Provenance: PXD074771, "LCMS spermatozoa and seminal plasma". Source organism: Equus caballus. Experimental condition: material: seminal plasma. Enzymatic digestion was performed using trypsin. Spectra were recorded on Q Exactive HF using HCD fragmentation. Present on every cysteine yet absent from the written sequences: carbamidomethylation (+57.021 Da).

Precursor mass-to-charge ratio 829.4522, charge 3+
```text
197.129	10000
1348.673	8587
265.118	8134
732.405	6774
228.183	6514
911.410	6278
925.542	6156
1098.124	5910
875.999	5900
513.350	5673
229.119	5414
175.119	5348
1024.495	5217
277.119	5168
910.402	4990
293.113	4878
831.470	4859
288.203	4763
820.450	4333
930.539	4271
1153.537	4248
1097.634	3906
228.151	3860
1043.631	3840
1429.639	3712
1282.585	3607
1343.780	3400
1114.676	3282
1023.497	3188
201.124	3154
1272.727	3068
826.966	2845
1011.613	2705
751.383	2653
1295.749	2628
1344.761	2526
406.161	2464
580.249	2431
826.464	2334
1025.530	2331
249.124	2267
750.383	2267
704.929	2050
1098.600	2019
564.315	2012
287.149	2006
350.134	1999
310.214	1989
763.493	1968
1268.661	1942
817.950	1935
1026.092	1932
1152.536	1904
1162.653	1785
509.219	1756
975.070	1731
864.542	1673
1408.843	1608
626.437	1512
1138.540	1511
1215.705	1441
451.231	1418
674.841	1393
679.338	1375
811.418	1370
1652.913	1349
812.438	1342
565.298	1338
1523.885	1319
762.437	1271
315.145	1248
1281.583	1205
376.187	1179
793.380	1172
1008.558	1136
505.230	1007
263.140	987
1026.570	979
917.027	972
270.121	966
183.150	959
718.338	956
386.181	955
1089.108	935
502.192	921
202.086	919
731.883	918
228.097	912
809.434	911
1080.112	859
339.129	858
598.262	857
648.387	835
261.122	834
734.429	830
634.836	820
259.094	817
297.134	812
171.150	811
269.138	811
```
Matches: {"YEGSTVVVQDLGNIFTHLPLKR": 0.99}
Formula: C113H180N30O33 | Calculated mass: 2485.3329 Da | Intensity explained: 28% | Bonds covered: 15 of 21 | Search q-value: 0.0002 | Neutral mass: 2485.335 Da
Peak annotations: 175.119 is y1+, 265.118 is a2+, 293.113 is b2+, 350.134 is b3+, 386.181 is internal FTH, 513.350 is y4+, 626.437 is y5+, 648.387 is y11++, 704.929 is y12++, 718.338 is b7-H2O+, 762.437 is y13++, 763.493 is y6+, 817.950 is y14-NH3++, 826.464 is y14++, 826.966 is y14++ 13C, 864.542 is y7+, 875.999 is y15++, 917.027 is y16-NH3++, 925.542 is y16++, 975.070 is y17++, 1011.613 is y8+, 1089.108 is y20-NH3++, 1097.634 is y20++, 1295.749 is y11+, 1408.843 is y12+, 1523.885 is y13+
Probable second peptide in the scan: VEFEELCADLFER (2+), giving 229.119 is b2+, 376.187 is b3+, 451.231 is y3+, 505.230 is b4+, 564.315 is y4+, 679.338 is y5+, 750.383 is y6+, 1023.497 is y8+, 1152.536 is y9+, 1281.583 is y10+